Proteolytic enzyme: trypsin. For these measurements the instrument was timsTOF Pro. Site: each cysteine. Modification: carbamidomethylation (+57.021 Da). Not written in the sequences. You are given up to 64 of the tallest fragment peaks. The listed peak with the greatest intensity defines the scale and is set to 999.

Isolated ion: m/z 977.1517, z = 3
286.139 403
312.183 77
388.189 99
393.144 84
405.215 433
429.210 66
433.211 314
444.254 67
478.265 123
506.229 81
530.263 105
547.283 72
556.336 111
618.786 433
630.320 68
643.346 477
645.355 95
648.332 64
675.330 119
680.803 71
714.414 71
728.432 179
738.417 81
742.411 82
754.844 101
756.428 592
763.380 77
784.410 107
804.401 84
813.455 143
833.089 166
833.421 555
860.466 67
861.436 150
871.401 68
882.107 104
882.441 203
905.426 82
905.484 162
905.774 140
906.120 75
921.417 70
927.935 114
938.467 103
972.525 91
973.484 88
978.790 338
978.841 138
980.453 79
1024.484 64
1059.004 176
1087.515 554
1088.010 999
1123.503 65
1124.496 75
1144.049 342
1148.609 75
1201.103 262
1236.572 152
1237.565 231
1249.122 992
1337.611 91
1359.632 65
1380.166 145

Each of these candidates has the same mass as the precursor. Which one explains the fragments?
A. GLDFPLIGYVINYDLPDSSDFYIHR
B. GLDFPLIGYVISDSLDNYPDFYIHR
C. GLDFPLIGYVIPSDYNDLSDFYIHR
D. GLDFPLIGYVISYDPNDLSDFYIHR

Candidate A: GLDFPLIGYVINYDLPDSSDFYIHR. b and y ions with a match: 18 for A, 14 for B, 14 for C and 14 for D.

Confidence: 99%
Peak labels:
1088.010: y18++ 13C
1249.122: y21++
756.428: b7+
1087.515: y18++
643.346: b6+
405.215: a4+
618.786: y10++
286.139: b3+
1144.049: y19++
433.211: b4+
1237.565: y10+ 13C
882.441: y22+++ 13C
728.432: a7+
1059.004: y17++
1236.572: y10+
1380.166: y23++
813.455: b8+
675.330: y11++
927.935: y15++
530.263: b5+
882.107: y22+++
393.144: NYD internal
506.229: INYD internal
738.417: b7-H2O+
312.183: y2+
871.401: y14++
1024.484: y8+